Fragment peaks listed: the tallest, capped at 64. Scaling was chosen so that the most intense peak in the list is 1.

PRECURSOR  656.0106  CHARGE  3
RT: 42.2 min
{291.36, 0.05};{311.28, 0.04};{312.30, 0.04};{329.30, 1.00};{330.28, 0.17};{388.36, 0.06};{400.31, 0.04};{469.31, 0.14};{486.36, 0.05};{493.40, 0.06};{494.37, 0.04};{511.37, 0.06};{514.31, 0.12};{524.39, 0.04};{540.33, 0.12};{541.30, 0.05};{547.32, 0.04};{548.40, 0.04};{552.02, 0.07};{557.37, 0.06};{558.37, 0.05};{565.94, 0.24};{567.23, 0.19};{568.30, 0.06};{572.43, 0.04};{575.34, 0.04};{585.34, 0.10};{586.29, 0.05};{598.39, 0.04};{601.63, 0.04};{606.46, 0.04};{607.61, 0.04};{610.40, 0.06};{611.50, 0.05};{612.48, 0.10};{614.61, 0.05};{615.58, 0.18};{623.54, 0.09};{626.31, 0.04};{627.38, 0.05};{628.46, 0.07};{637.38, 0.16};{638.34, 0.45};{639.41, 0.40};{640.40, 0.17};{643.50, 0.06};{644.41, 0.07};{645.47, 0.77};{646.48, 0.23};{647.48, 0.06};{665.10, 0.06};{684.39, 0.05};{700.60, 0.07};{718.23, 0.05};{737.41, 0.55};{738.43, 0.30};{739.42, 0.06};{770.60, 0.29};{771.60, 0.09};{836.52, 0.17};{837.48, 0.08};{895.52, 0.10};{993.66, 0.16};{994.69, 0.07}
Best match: (+144.10)-K(+144.10)LDYGQHVVAGT(+79.97)PGR
Confidence in the match: 0.99
Chemical formula: C78[13C]6H137N24[15N]2O26P | Calculated monoisotopic mass: 1965.0077 Da | Precursor error: +1.2 ppm | Explained intensity: 66% | Backbone bonds with an ion: 7 of 14 | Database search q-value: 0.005 | Protein's organism: Homo sapiens | Stretches of unproven order: K1-D3, Y4-Q6, G11-T12, P13-R15
Interpreted peaks: {"311.28": "y_3-18", "329.30": "y_3", "469.31": "y_5-98", "540.33": "y_6-98", "541.30": "y_6-98 13C", "565.94": "b_7^2+", "567.23": "y_5", "568.30": "y_5 13C", "612.48": "y_12-98^2+", "615.58": "b_8^2+", "623.54": "prec-98^3+", "628.46": "b_3-17", "638.34": "y_6", "645.47": "b_3", "646.48": "b_3 13C", "665.10": "b_9^2+", "700.60": "b_10^2+", "737.41": "y_7", "738.43": "y_7 13C", "770.60": "b_12-98^2+", "836.52": "y_8", "837.48": "y_8 13C", "993.66": "b_6", "994.69": "b_6 13C"}

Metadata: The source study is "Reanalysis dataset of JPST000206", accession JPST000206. Sample origin: Homo sapiens. Sample conditions: strain: HCT116; material: cells; extract: IMAC phosphopeptide enrichment; itraq mix: metastatic clone (116, 117) and non-metastatic parent clone (114, 115). Protease used: trypsin. Instrument | LTQ Orbitrap Velos. Low-resolution MS/MS; allow 0.5 m/z on fragment masses.